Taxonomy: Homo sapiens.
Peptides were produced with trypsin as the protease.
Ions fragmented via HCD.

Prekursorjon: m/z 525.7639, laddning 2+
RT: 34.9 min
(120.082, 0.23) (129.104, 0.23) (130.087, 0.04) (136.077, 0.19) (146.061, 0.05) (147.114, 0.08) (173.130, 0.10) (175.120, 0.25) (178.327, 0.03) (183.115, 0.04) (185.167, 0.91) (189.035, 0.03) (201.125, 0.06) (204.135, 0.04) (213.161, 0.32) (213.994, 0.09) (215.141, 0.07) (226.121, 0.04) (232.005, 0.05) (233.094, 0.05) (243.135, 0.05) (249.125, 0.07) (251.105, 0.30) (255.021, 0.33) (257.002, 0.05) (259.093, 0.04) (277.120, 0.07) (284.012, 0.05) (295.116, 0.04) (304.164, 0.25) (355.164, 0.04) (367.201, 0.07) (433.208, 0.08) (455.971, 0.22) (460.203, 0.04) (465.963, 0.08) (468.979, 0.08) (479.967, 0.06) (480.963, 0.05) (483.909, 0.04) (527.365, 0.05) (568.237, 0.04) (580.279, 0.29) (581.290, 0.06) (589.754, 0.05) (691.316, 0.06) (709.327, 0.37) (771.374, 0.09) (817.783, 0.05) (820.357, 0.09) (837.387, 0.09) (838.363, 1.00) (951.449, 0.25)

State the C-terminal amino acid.
R (arginine).

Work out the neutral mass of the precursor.
With 1.00728 as the proton mass, (m/z − 1.00728) × 2 = 1049.513 Da.

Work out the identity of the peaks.
y1 = 175.120 | y2 = 304.164 | y3 = 433.208 | y4 = 580.279 | y5 = 709.327 | y5^2 = 355.164 | y6 = 838.363 | y7 = 951.449 | b2 = 213.161 | y5-H2O = 691.316 | y6-H2O = 820.357 | a2 = 185.167 | int. LE-CO = 215.141 | int. LE = 243.135 | int. EF-CO = 249.125 | int. EE = 259.093 | int. EF = 277.120 | Imm-F = 120.082

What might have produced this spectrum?
  VLEEFEQ[Deamidated]R | 0.99

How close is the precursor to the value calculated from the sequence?
The error is +9.8 ppm, given a calculated m/z of 525.7587.

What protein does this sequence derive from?
Protein Jade-1 (JADE1, Q6IE81), residues 174 to 181.